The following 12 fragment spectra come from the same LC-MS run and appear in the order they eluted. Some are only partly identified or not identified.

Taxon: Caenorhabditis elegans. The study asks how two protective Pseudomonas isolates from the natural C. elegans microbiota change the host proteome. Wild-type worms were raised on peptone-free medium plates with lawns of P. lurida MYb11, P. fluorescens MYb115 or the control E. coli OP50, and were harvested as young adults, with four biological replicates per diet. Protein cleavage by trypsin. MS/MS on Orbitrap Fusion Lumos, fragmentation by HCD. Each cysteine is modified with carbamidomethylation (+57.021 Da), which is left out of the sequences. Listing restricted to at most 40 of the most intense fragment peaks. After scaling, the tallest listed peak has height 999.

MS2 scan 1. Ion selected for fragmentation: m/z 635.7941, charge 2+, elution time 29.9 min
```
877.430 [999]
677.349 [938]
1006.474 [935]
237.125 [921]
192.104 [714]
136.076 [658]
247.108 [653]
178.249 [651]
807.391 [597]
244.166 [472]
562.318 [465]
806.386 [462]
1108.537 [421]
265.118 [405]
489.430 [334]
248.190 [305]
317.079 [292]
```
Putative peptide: YTEAEN[+0.9840]GGTTVK (good)
Monoisotopic mass: 1269.5725 Da
Precursor error: +0.9 ppm
Matched intensity: 63%
Bonds covered: 5 of 11
From protein: DUF38 domain-containing protein (fbxa-72, A0A0K3ARZ7)
Marked peaks: 136.076 = imm. Y, 237.125 = a2, 247.108 = b2-H2O, 265.118 = b2, 562.318 = y6, 677.349 = y7, 806.386 = y8, 877.430 = y9, 1006.474 = y10

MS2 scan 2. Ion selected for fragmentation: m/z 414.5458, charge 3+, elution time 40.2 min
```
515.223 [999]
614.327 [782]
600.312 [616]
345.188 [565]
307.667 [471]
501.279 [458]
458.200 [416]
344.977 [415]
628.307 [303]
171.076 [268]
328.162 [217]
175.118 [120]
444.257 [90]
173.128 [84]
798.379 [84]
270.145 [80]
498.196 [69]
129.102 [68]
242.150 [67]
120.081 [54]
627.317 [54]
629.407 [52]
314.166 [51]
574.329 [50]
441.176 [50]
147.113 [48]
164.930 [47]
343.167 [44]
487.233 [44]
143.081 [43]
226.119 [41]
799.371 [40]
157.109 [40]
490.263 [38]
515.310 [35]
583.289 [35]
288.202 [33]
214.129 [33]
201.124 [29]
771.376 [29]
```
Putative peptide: RGEDGLP[+15.9949]GVP[+15.9949]GR (fair)
Marked peaks: 143.081 = int. P[+15.9949]G-CO, 157.109 = y1-H2O, 171.076 = int. P[+15.9949]G, 175.118 = y1, 214.129 = b2, 270.145 = int. P[+15.9949]GV, 307.667 = y6++, 328.162 = y3-NH3, 345.188 = y3, 441.176 = b4-NH3, 444.257 = y4, 458.200 = b4, 498.196 = b5-NH3, 501.279 = y5, 515.223 = b5, 600.312 = a6, 614.327 = y6, 628.307 = b6, 798.379 = b8

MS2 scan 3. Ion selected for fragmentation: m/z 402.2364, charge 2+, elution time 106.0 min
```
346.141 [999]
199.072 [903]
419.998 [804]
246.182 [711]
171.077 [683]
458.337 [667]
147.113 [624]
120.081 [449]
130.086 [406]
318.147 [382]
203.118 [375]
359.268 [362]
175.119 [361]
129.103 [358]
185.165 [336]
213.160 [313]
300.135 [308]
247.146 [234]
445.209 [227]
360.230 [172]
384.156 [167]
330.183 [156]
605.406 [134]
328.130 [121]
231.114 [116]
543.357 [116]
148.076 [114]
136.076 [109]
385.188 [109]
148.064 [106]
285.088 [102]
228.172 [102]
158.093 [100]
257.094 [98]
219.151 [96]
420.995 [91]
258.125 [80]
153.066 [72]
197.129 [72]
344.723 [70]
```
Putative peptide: [+26.0157]-DGFVLVK (good)
Monoisotopic mass: 802.4589 Da
Precursor error: -0.8 ppm
Matched intensity: 70%
Bonds covered: 5 of 6
From protein: Collagen alpha-2(IV) chain (let-2, P17140)
Marked peaks: 120.081 = imm. F, 129.103 = y1-H2O, 130.086 = y1-NH3, 147.113 = y1, 171.077 = a2, 185.165 = int. VL-CO, 199.072 = b2, 213.160 = int. VL, 219.151 = int. FV-CO, 228.172 = y2-H2O, 246.182 = y2, 247.146 = int. FV, 318.147 = a3, 328.130 = b3-H2O, 346.141 = b3, 359.268 = y3, 360.230 = int. FVL, 445.209 = b4, 458.337 = y4, 605.406 = y5

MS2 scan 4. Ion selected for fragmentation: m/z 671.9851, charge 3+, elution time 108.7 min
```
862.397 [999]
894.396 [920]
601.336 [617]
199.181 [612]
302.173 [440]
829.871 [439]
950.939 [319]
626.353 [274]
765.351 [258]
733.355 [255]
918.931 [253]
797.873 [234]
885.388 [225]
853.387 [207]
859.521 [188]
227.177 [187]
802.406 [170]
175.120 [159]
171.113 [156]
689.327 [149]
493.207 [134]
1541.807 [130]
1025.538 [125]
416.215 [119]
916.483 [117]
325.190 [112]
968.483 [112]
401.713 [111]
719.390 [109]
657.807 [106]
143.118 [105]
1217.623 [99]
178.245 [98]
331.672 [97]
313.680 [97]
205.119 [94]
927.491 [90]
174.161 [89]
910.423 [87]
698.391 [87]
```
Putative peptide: LLEESQLESEDAM[+15.9949]NVLR, carrying a sodium ion in place of a proton (+21.982 Da) at an undetermined site (tentative)
Marked peaks: 175.120 = y1, 199.181 = a2, 227.177 = b2, 657.807 = y11++, 719.390 = y6, 733.355 = y13-CH4SO++, 765.351 = y13++, 797.873 = y14-CH4SO++, 829.871 = y14++, 862.397 = y15-CH4SO++, 885.388 = y15-H2O++, 894.396 = y15++, 950.939 = y16++

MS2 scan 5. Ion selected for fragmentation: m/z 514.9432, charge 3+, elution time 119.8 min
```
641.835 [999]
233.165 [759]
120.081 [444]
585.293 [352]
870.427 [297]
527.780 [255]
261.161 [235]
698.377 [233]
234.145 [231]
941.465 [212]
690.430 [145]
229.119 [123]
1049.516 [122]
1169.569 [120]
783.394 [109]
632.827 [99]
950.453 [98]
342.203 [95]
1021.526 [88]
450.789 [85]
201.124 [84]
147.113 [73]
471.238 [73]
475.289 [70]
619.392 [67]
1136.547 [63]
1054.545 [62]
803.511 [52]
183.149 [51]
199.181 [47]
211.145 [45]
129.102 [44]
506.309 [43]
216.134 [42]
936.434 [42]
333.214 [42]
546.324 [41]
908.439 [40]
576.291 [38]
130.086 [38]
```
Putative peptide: no reliable match

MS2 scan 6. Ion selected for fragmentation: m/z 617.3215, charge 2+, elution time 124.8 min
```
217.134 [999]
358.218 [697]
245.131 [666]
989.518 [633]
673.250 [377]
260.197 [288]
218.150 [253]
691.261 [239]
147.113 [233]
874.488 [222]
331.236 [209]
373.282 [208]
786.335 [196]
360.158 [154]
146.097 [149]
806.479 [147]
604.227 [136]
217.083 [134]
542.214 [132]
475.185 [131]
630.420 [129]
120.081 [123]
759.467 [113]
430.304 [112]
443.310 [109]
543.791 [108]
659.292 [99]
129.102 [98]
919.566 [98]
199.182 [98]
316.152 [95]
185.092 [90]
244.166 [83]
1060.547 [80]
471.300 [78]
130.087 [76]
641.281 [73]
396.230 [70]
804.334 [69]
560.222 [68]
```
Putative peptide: [+26.0157]-FADDESIVIAK (good)
Monoisotopic mass: 1232.6289 Da
Precursor error: -0.3 ppm
Matched intensity: 69%
Bonds covered: 10 of 10
From protein: Protein disulfide-isomerase 2 (pdi-2, Q17770)
Marked peaks: 120.081 = imm. F, 129.102 = y1-H2O, 130.087 = y1-NH3, 146.097 = a1, 147.113 = y1, 217.083 = int. ES, 217.134 = a2, 218.150 = y2, 245.131 = b2, 331.236 = y3, 360.158 = b3, 430.304 = y4, 475.185 = b4, 604.227 = b5, 630.420 = y6, 673.250 = b6-H2O, 691.261 = b6, 759.467 = y7, 786.335 = b7-H2O, 804.334 = b7, 874.488 = y8, 989.518 = y9, 1060.547 = y10

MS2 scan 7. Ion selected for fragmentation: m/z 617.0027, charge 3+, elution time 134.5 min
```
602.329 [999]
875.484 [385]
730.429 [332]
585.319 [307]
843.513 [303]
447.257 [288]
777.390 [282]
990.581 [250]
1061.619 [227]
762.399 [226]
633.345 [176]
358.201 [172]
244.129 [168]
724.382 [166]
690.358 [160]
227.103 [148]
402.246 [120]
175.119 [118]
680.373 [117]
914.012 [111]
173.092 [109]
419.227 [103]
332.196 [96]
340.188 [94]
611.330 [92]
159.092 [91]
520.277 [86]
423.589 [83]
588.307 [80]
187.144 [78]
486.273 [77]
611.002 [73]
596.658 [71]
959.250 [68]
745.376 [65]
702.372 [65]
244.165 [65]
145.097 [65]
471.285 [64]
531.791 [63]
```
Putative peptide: no confident match

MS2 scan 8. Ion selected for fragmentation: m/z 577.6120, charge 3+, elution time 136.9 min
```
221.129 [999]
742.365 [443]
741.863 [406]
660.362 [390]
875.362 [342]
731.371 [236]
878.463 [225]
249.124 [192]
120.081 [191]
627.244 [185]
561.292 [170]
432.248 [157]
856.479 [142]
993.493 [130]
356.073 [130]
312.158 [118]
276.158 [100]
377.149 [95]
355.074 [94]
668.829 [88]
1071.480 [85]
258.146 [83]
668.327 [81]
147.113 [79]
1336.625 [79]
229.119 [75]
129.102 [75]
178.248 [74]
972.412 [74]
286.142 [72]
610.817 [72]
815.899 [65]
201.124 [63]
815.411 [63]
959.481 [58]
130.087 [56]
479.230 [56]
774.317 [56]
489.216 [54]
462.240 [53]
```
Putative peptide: TFFDNIDPVVEGVEK + a sodium ion in place of a proton (+21.982 Da) (site open) (good)
From protein: F-ATPase gamma subunit (CELE_Y69A2AR.18, Q95XJ0)
Marked peaks: 120.081 = imm. F, 129.102 = y1-H2O, 130.087 = y1-NH3, 147.113 = y1, 201.124 = int. VE-CO, 221.129 = a2, 229.119 = int. VE, 249.124 = b2, 258.146 = y2-H2O, 276.158 = y2, 286.142 = int. VEG, 377.149 = int. FDN, 432.248 = y4, 561.292 = y5, 610.817 = y11++, 660.362 = y6, 668.327 = y12++, 668.829 = y12++ iso1, 741.863 = y13++, 742.365 = y13++ iso1, 856.479 = y8, 875.362 = b7, 972.412 = b8, 993.493 = y9, 1071.480 = b9

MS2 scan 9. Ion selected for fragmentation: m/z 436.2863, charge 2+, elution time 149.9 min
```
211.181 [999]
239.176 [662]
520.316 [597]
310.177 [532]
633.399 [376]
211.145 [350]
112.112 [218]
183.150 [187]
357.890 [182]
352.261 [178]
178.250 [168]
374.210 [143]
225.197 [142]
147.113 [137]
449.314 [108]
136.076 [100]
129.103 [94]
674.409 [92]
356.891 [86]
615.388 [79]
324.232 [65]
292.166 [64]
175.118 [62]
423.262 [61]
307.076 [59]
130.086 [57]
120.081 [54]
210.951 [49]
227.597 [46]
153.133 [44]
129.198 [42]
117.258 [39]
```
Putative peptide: [+26.0157]-VLLPIYK (good)
Monoisotopic mass: 870.5579 Da
Precursor error: +0.2 ppm
Matched intensity: 78%
Bonds covered: 5 of 6
Marked peaks: 129.103 = y1-H2O, 130.086 = y1-NH3, 136.076 = imm. Y, 147.113 = y1, 183.150 = int. LP-CO, 211.145 = int. LP, 211.181 = a2, 239.176 = b2, 292.166 = y2-H2O, 310.177 = y2, 324.232 = int. LLP, 352.261 = b3, 374.210 = int. PIY, 423.262 = y3, 449.314 = b4, 520.316 = y4, 633.399 = y5

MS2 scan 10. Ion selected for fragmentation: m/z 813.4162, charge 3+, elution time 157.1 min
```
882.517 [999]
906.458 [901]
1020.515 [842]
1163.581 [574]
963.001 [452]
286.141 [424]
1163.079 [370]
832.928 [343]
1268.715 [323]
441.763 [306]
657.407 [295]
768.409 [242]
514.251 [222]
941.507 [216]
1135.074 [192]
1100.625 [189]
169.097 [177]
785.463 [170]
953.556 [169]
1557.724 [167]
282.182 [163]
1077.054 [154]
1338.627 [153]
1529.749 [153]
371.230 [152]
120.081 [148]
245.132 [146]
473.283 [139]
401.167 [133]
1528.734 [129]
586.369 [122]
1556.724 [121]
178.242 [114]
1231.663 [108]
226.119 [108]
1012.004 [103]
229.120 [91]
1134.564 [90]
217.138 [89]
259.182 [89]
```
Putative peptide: IGDIDIFEVNEAFAPQALAVQR with a sodium ion in place of a proton (+21.982 Da); the site is not settled (good)
From protein: 3-ketoacyl-CoA thiolase, mitochondrial (acaa-2, O45552)
Marked peaks: 120.081 = imm. F, 169.097 = int. AP, 226.119 = int. PQ, 229.120 = int. DI, 286.141 = b3, 401.167 = int. GDID, 441.763 = y8++, 473.283 = y4, 514.251 = b5, 586.369 = y5, 657.407 = y6, 768.409 = y14++, 785.463 = y7, 832.928 = y15++, 882.517 = y8, 906.458 = y16++, 953.556 = y9, 963.001 = y17++, 1012.004 = y18-NH3++, 1020.515 = y18++, 1077.054 = y19++, 1100.625 = y10, 1134.564 = y20++, 1135.074 = y20++ iso1, 1163.079 = y21++, 1163.581 = y21++ iso1, 1338.627 = b12, 1528.734 = a14, 1529.749 = a14 iso1, 1556.724 = b14, 1557.724 = b14 iso1

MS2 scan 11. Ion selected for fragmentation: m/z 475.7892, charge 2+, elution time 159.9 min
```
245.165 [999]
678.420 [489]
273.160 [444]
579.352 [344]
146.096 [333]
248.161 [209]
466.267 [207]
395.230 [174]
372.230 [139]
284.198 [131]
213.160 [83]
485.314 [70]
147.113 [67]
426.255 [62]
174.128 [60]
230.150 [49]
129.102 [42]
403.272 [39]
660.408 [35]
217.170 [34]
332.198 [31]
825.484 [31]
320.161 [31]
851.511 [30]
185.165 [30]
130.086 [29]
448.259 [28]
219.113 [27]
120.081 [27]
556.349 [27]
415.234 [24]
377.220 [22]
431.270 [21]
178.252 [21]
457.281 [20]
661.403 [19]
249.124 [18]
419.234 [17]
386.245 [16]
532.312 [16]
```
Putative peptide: [+26.0157]-VFVIAFTK (fair)
Marked peaks: 120.081 = imm. F, 129.102 = y1-H2O, 130.086 = y1-NH3, 147.113 = y1, 185.165 = int. VI-CO, 213.160 = int. VI, 219.113 = int. AF, 230.150 = y2-H2O, 245.165 = a2, 248.161 = y2, 249.124 = int. FT, 273.160 = b2, 284.198 = int. VIA, 320.161 = int. AFT, 332.198 = int. IAF, 372.230 = b3, 377.220 = y3-H2O, 395.230 = y3, 448.259 = y4-H2O, 466.267 = y4, 485.314 = b4, 556.349 = b5, 579.352 = y5, 660.408 = y6-H2O, 678.420 = y6, 825.484 = y7

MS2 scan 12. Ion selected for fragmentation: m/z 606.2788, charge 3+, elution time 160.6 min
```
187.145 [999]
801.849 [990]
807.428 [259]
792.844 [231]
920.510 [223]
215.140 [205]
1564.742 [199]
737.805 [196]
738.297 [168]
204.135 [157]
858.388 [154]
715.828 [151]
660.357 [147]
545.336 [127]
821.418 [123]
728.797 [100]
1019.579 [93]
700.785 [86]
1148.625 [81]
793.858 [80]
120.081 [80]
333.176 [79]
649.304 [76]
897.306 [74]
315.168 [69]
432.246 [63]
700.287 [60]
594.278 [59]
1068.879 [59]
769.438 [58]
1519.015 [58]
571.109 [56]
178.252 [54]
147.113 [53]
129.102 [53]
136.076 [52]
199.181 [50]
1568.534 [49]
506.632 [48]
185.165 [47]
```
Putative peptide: TLGDDEEVLFDLVEGK with a potassium ion in place of a proton (+37.956 Da); the site is not settled (good)
From protein: CSD domain-containing protein (cey-2, P91306)
Marked peaks: 120.081 = imm. F, 129.102 = y1-H2O, 147.113 = y1, 187.145 = a2, 204.135 = y2, 215.140 = b2, 315.168 = y3-H2O, 333.176 = y3, 432.246 = y4, 545.336 = y5, 660.357 = y6, 715.828 = y12++, 792.844 = y14-H2O++, 801.849 = y14++, 807.428 = y7, 858.388 = y15++, 920.510 = y8, 1019.579 = y9, 1148.625 = y10